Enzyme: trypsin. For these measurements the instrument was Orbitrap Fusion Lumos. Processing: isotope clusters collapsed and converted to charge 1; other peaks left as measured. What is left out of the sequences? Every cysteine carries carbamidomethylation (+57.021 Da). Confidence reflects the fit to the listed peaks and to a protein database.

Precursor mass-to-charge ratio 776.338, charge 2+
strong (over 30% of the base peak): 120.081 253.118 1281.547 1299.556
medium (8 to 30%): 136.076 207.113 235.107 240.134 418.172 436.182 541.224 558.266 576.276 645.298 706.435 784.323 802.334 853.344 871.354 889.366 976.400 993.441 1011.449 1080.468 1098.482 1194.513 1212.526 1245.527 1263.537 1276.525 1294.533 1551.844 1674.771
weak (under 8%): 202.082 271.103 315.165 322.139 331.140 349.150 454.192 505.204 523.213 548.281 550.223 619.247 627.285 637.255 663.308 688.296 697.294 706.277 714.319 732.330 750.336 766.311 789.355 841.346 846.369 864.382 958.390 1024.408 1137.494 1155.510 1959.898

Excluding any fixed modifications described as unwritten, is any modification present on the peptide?
No, nothing to report.

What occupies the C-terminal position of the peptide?
Serine, i.e. S.

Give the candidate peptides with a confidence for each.
GSLGGGFSSGGFSGGSFS (99%)

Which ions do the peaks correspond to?
253.118 [y2] | 454.192 [y5] | 541.224 [y6] | 688.296 [y7] | 802.334 [y9] | 889.366 [y10] | 976.400 [y11] | 1294.533 [y15] | 315.165 [b4] | 576.276 [b7] | 663.308 [b8] | 750.336 [b9] | 864.382 [b11] | 1011.449 [b12] | 1098.482 [b13] | 1155.510 [b14] | 1212.526 [b15] | 1299.556 [b16] | 235.107 [y2-H2O] | 322.139 [y3-H2O] | 436.182 [y5-H2O] | 523.213 [y6-H2O] | 784.323 [y9-H2O] | 871.354 [y10-H2O] | 958.390 [y11-H2O] | 1276.525 [y15-H2O] | 240.134 [b3-H2O] | 558.266 [b7-H2O] | 645.298 [b8-H2O] | 732.330 [b9-H2O] | 789.355 [b10-H2O] | 846.369 [b11-H2O] | 993.441 [b12-H2O] | 1080.468 [b13-H2O] | 1137.494 [b14-H2O] | 1194.513 [b15-H2O] | 1281.547 [b16-H2O] | 548.281 [a7] | 202.082 [int SGG] | 349.150 [int GGFS] | 120.081 [F immonium]

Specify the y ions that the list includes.
y2, y5, y6, y7, y9, y10, y11 and y15.

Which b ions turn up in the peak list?
b4, b7, b8, b9, b11, b12, b13, b14, b15 and b16.

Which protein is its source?
Keratin, type I cytoskeletal 10 (KRT10, P13645, Homo sapiens), residues 41 to 58.

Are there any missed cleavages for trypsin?
None present.